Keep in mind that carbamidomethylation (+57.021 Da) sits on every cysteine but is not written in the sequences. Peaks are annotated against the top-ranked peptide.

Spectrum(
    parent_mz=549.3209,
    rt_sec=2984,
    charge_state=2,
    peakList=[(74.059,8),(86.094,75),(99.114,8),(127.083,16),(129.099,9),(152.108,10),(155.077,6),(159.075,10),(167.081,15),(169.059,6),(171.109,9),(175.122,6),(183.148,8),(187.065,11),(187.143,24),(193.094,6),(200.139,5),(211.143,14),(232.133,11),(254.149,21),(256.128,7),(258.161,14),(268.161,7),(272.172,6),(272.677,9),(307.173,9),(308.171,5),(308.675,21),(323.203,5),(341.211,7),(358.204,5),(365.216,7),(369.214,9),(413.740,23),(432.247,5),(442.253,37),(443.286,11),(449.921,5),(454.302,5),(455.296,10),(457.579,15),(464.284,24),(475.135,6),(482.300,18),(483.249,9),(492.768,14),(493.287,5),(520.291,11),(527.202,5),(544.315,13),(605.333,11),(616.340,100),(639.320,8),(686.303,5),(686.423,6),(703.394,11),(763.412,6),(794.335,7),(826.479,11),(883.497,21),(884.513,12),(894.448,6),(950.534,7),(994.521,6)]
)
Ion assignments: 74.059 (T immonium); 86.094 (L/I immonium); 159.075 (internal-TG); 175.122 (y1); 183.148 (internal-PI-CO); 187.143 (a2); 211.143 (internal-PI); 254.149 (b3-H2O); 256.128 (internal-TGP); 308.675 (y6²⁺); 365.216 (y7²⁺); 369.214 (b4); 413.740 (y8²⁺); 442.253 (y9²⁺); 454.302 (a5); 464.284 (b5-H2O); 482.300 (b5); 492.768 (y10²⁺); 616.340 (y6); 826.479 (y8); 883.497 (y9)
Best hit: LTGPIPSSIGR (high)
Elemental formula: C48H84N14O15
Precursor error: +2.9 ppm
Share of listed intensity explained: 56%
Bond coverage: 6 of 10
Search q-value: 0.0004
Precursor neutral mass: 1096.627 Da
Stretches of unproven order: P6-G10

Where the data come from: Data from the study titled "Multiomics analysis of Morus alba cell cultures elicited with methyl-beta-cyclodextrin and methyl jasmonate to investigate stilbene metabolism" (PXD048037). The sample derives from Morus alba. Recorded for this sample: material: suspension culture cells; extract: total protein, phenol extraction, tryptic digest. Protease: trypsin. Spectra were acquired by CID fragmentation; the instrument was 6550 iFunnel Q-TOF LC/MS.